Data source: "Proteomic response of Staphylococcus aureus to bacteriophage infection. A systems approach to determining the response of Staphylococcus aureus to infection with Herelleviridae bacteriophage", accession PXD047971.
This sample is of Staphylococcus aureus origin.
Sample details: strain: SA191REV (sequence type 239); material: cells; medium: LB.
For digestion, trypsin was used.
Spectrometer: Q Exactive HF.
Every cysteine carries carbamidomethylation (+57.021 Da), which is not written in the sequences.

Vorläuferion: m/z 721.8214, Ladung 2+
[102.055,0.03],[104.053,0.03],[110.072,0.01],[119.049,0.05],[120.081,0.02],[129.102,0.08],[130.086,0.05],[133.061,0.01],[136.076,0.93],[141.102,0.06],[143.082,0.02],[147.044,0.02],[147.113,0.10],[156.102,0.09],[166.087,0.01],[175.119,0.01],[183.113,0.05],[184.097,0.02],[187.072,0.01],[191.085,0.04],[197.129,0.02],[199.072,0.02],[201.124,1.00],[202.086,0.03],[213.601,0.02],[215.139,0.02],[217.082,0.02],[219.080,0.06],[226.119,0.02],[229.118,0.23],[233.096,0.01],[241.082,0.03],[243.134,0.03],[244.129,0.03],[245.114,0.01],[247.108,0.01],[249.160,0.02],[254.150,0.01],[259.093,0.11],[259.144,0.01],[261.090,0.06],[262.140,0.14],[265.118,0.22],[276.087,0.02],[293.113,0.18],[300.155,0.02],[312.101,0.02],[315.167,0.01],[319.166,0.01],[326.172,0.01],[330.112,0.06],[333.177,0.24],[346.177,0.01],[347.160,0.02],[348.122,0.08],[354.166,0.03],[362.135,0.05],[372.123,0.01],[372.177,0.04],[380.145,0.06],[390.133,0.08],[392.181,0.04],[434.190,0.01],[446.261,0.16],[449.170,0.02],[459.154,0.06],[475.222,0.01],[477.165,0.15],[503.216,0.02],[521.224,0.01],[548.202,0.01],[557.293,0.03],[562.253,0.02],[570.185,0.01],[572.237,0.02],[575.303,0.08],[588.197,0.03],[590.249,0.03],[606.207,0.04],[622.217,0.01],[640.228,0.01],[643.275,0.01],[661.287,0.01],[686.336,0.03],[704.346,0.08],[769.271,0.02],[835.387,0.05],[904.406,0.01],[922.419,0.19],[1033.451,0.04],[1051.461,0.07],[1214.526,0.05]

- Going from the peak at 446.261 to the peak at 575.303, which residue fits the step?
  A residue mass of 129.043, that of glutamate (E), matches the observed gap of 129.042.

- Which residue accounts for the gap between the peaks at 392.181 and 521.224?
  The separation is 129.043, consistent with glutamate (E) at residue mass 129.043.

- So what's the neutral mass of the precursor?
  1441.628 Da, which is the difference m/z − 1.00728 multiplied by 2.

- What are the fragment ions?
  Imm-E	102.055
Imm-M	104.053
y1-18	129.102
y1-17	130.086
Imm-Y	136.076
y1	147.113
internal-AD	187.072
internal-SM-28	191.085
internal-ES-18	199.072
a2	201.124
internal-EI-28	215.139
internal-ES	217.082
internal-SM	219.080
b2	229.118
internal-ME-28	233.096
internal-EE-18	241.082
internal-EI	243.134
y2-18	244.129
y2-17	245.114
internal-EE	259.093
internal-ME	261.090
y2	262.140
internal-YE-28	265.118
internal-YE	293.113
internal-IAD	300.155
y3-18	315.167
internal-ESM-18	330.112
y3	333.177
internal-ESM	348.122
internal-EEI-18	354.166
internal-YES-18	362.135
internal-MEE-18	372.123
internal-EEI	372.177
internal-YES	380.145
internal-MEE	390.133
b3	392.181
y4	446.261
internal-ESME	477.165
b4-18	503.216
b4	521.224
y5-18	557.293
y5	575.303
b5-18	590.249
y6-18	686.336
y6	704.346
y7	835.387
y8-18	904.406
y8	922.419
y9-18	1033.451
y9	1051.461
y10	1214.526

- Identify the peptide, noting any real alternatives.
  {"DIYESMEEIADK": 0.99}

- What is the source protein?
  DUF47 domain-containing protein (ykaA, A0A0D1GNJ9), residues 178 to 189 (shared; other genes: 2).

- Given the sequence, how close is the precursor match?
  The theoretical value, m/z 721.8214, yields a relative error of 0.0 ppm.